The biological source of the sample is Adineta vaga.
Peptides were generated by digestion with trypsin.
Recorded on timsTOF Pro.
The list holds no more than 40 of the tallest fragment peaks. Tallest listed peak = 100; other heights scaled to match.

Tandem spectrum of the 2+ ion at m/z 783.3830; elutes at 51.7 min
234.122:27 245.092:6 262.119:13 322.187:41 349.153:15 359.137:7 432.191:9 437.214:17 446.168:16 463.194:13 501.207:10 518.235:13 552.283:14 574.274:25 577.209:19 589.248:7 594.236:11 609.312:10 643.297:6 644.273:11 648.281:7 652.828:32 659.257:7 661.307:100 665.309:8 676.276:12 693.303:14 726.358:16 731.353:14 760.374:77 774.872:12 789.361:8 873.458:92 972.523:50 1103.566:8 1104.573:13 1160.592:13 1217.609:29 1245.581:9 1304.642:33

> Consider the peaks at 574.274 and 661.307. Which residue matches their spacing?
The gap comes to 87.033. The residue that fits is serine (S), residue mass 87.032.

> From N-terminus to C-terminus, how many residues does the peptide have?
14 residues in total.

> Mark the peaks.
y2 +FR 322.19
y3 +D 437.21
y4 +H 574.27
y5 +S 661.31
y6 +V 760.37
y7 +L 873.46
y8 +V 972.52
y12 1304.64
y12(2+) 652.83
y13(2+) +F 726.36
b2 +NF 262.12
b6 594.24
b7 +V 693.30
y5-H2O 643.30
y5-NH3 644.27
b2-NH3 245.09
b6-NH3 577.21
b7-NH3 676.28
b8-NH3 789.36
a2 234.12
a7 665.31
prec-NH3(2+) 774.87

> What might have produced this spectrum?
* NFAGGM(+15.99)VLVSHDFR [confident]